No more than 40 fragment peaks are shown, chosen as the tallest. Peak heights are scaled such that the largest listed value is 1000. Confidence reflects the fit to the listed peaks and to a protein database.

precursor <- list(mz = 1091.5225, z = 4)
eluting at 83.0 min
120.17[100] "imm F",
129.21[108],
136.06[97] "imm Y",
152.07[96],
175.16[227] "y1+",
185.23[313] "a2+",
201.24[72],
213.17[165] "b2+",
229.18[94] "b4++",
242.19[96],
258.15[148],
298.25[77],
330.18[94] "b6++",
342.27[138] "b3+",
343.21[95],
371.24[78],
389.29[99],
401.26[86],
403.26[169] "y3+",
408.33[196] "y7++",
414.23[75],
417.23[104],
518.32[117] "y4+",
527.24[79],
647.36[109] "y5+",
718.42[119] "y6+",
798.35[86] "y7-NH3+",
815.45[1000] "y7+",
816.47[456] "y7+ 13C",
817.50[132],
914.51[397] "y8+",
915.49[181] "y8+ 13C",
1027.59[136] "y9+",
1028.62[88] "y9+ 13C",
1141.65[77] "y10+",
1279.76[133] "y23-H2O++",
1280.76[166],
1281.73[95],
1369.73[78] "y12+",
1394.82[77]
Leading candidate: IVEDMASGLSHYLADQGFDSLQEM(+15.99)VGLANNNIVPAEDLDR (50%) / IVEDM(+15.99)ASGLSHYLADQGFDSLQEMVGLANNNIVPAEDLDR (40%)
Source protein: NAD-dependent dihydropyrimidine dehydrogenase subunit PreA (preA, Q8X643) | Organism: Escherichia coli

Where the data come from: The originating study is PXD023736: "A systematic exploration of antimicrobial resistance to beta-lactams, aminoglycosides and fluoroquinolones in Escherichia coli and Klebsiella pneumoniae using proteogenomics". Species: Escherichia coli. Sample details: material: cell pellet; medium: Mueller-Hinton II broth; time: overnight culture. The peptides result from digestion with trypsin. Setup: Orbitrap Fusion Lumos, HCD. The fragment scans are low resolution (about ±0.5 m/z).